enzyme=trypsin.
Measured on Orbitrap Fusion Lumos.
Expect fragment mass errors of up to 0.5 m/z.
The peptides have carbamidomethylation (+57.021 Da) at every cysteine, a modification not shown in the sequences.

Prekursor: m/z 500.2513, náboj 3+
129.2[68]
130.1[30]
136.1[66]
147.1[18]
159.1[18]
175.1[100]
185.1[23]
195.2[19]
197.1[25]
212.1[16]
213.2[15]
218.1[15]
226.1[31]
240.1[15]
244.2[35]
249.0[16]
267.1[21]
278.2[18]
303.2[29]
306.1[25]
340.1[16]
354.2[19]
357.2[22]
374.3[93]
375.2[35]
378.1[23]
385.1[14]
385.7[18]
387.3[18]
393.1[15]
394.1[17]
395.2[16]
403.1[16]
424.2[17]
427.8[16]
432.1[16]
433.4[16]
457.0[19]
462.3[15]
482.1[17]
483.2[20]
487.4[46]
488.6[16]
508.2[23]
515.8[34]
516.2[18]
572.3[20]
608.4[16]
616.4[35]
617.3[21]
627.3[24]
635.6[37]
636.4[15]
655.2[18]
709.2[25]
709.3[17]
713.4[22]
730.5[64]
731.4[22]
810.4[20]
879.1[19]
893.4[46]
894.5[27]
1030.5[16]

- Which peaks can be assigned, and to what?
  175.1: y_1; 303.2: y_2; 374.3: y_3; 487.4: y_4; 616.4: y_5; 730.5: y_6; 893.4: y_7; 1030.5: y_8; 515.8: y_8^2; 212.1: b_2; 340.1: b_3; 385.7: b_6^2; 713.4: y_6-NH3; 244.2: y_6^3 or y_4^2; 136.1: Imm-Y; 488.6: y_4 M+1; 731.4: y_6 M+1; 894.5: y_7 M+1

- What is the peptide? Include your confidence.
  1. NPQEHYNELAKR	very strong

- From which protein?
  Phosphoglucomutase (pgm, P36938), residues 428 to 439.